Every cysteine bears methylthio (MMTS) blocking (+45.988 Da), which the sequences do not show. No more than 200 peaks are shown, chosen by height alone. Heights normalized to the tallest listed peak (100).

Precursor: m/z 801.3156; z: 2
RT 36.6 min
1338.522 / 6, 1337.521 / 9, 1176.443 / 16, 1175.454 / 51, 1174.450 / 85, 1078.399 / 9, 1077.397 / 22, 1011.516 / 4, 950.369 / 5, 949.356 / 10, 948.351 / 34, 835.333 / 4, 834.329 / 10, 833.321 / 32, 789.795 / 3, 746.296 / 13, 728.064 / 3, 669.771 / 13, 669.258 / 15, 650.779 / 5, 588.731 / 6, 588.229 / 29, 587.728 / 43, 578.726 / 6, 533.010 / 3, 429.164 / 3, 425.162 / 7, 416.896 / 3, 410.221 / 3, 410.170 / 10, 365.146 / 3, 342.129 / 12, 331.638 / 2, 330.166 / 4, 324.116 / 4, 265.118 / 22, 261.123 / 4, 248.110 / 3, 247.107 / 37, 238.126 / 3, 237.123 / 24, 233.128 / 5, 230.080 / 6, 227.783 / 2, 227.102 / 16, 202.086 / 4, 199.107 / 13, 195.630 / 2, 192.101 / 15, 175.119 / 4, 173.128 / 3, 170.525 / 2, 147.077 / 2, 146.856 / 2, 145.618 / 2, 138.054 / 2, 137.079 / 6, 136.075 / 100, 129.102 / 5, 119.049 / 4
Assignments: 175.12 is y1, 324.12 is y2, 425.16 is y3, 746.30 is y6, 833.32 is y7, 948.35 is y8, 1077.40 is y9, 1174.45 is y10, 587.73 is y10²⁺, 1337.52 is y11, 669.26 is y11²⁺, 265.12 is b2, 578.73 is y10-H2O²⁺, 247.11 is b2-H2O, 410.17 is b3-H2O, 237.12 is a2, 199.11 is int(PE-CO), 227.10 is int(PE), 233.13 is int(YP-CO), 261.12 is int(YP), 342.13 is int(PED), 429.16 is int(PEDS), 136.08 is Imm-Y, 137.08 is Imm-Y M+1, 238.13 is a2 M+1, 248.11 is b2-H2O M+1, 588.23 is y10²⁺ M+1, 588.73 is y10²⁺ M+2, 834.33 is y7 M+1, 835.33 is y7 M+2, 949.36 is y8 M+1, 1078.40 is y9 M+1, 1175.45 is y10 M+1, 1338.52 is y11 M+1
Peptide: YTYPEDSGTYTCR
Match confidence: very strong, 99%
Mods: only the fixed ones | Elemental formula: C68H96N16O25S2 | Precursor mass error: -0.5 ppm | Cleavages seen: 9 of 12 | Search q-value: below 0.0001 | Protein match: LOW QUALITY PROTEIN: titin (LOC103524768, A0A3Q0IN52) | Protein positions: 1772-1784 | Observed mass: 1600.617 Da

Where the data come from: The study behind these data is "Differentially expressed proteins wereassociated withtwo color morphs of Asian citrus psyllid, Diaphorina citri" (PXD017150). Sample species: Diaphorina citri. Proteins were subjected to digestion with trypsin. Source instrument: Q Exactive.